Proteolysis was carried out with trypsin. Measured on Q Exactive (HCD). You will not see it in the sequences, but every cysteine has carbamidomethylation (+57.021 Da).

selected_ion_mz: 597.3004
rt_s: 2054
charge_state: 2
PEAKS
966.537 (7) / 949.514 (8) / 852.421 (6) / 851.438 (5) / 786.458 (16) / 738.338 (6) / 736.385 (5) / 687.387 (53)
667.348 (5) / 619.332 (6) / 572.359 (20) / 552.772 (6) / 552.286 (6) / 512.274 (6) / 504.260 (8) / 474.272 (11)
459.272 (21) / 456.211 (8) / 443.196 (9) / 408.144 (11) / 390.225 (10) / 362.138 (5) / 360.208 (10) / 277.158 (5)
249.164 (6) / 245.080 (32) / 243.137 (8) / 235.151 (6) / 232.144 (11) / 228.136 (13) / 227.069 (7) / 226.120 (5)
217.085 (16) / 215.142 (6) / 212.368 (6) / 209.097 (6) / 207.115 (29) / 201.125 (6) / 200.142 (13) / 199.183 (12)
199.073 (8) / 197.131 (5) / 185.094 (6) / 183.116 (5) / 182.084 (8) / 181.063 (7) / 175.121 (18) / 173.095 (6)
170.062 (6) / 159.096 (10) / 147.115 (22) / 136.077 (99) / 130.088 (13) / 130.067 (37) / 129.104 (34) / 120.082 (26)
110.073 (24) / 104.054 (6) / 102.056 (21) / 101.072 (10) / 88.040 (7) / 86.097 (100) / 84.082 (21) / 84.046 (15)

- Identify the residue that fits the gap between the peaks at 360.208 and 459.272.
  The gap equals 99.064 and corresponds to valine (V), which has a residue mass of 99.068.

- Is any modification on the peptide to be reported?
  None.

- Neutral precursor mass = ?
  1192.586 Da, where the mass equals 2 times (m/z − 1.00728).

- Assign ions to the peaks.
  175.121,y1
232.144,y2
360.208,y3
459.272,y4
572.359,y5
687.387,y6
786.458,y7
949.514,y8
245.080,b2
408.144,b3
227.069,b2-H2O
102.056,a1
217.085,a2
200.142,int. VQ-CO
228.136,int. VQ
84.046,Imm-E-H2O
86.097,Imm-L/I
88.040,Imm-D
101.072,Imm-Q
136.077,Imm-Y

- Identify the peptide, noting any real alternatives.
    EDYVDIVQGR (99%)

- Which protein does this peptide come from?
  Procollagen-lysine,2-oxoglutarate 5-dioxygenase 1 (PLOD1, Q02809), residues 432 to 441.

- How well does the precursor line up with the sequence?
  Error in ppm: +11.6 (calculated m/z 597.2935).